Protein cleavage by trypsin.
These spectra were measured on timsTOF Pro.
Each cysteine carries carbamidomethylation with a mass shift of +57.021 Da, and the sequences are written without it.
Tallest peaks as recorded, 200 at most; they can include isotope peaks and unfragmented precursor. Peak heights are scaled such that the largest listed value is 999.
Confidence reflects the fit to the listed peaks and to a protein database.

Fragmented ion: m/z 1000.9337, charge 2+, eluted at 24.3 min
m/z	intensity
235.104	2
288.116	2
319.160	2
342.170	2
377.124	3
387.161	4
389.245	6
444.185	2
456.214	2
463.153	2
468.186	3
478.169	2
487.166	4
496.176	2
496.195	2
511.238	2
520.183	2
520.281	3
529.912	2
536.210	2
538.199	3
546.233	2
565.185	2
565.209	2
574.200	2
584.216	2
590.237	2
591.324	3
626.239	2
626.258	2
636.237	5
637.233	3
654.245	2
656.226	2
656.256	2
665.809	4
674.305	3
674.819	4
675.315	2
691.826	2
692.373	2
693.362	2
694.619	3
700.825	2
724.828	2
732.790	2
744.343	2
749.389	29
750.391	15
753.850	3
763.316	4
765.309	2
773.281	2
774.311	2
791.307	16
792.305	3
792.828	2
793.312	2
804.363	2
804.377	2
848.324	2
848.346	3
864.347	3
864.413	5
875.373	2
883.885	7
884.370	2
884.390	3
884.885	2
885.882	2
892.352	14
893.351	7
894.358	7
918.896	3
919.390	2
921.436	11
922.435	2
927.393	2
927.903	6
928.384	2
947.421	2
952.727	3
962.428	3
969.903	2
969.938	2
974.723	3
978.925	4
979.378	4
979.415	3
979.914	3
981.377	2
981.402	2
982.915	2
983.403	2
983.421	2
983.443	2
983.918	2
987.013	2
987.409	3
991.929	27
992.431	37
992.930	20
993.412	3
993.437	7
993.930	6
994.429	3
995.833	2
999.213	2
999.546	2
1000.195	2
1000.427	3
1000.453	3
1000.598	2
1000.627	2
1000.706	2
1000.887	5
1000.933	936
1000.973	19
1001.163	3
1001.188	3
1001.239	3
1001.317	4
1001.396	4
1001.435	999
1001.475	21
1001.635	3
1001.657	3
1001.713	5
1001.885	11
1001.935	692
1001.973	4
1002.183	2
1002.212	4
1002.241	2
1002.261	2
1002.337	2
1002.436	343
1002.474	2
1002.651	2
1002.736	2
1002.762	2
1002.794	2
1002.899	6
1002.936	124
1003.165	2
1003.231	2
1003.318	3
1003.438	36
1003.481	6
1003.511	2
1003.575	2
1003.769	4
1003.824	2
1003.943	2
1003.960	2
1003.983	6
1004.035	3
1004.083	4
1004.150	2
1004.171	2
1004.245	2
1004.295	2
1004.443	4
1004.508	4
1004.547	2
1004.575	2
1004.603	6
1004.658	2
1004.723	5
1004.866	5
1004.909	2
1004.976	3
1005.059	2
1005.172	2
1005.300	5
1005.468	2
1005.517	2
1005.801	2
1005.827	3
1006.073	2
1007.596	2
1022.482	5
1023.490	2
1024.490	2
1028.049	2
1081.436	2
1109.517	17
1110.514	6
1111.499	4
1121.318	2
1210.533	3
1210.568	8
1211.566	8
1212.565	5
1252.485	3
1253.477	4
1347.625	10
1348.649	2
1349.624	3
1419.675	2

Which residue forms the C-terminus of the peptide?
Arginine (R).

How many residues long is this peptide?
The peptide is 19 residues long.

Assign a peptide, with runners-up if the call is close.
FSCTSAHTSTGDGTAMITR (secure)

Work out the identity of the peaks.
b2 (235.10), b3-H2O (377.12), y3 (389.25), a4 (468.19), b4-H2O (478.17), b4 (496.18), y4 (520.28), b5-H2O (565.21), y5 (591.32), a6 (626.26), b6-H2O (636.24), b6 (654.25), y13-NH3²⁺ (665.81), y13²⁺ (674.31), y6 (692.37), y14-H2O²⁺ (700.83), y15-H2O²⁺ (744.34), y7 (749.39), y7 M+1 (750.39), a7 (763.32), b7-H2O (773.28), b7 (791.31), b7 M+1 (792.31), b7 M+2 (793.31), y8 (864.41), y17-NH3²⁺ (875.37), y17²⁺ (883.89), y17²⁺ M+1 (884.39), y17²⁺ M+2 (884.89), b8 (892.35), b8 M+1 (893.35), b8 M+2 (894.36), y18-NH3²⁺ (918.90), y18-NH3²⁺ M+1 (919.39), y9 (921.44), y9 M+1 (922.44), y18²⁺ (927.39), b9 (979.38), p-H2O²⁺ (991.93), p-NH3²⁺ (992.43), p-NH3²⁺ M+1 (992.93), p-NH3²⁺ M+2 (993.44), p-NH3²⁺ M+3 (993.93), p²⁺ (1000.93), y10 (1022.48), y10 M+1 (1023.49), y10 M+2 (1024.49), y11 (1109.52), y11 M+1 (1110.51), y12 (1210.57), y12 M+1 (1211.57), y12 M+2 (1212.57), b12 (1252.49), y13 (1347.63)

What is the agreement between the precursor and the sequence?
The calculated m/z comes out at 1000.9437, for an error of -10.0 ppm.

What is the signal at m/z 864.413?
The signal at m/z 864.413 corresponds to y8, namely the last 8 residues (DGTAMITR), charge 1+.

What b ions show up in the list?
b2, b4, b6, b7, b8, b9 and b12.